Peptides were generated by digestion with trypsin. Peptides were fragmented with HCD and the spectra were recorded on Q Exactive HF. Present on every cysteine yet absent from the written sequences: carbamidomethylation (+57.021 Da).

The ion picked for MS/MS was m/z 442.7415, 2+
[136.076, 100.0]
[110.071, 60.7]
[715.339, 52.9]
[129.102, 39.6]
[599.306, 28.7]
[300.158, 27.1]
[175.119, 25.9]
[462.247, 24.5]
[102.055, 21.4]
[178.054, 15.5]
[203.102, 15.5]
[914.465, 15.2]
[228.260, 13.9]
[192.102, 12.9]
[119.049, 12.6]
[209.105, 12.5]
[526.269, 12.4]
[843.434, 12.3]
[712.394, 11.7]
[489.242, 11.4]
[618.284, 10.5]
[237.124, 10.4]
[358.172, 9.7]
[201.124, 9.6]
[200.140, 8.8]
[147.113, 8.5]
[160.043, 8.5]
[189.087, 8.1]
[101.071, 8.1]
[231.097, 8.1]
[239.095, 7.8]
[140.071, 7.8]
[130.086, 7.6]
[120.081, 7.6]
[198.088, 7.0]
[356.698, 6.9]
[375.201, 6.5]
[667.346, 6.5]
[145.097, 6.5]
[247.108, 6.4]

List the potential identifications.
ATIHWTR [probable]

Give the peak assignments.
110.07 → imm(H)
145.10 → a2
175.12 → y1
300.16 → y4++
356.70 → y5++
462.25 → y3
599.31 → y4
712.39 → y5

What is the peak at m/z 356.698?
The ion observed at m/z 356.698 is y5++. It represents the last 5 residues (IHWTR), charge 2+.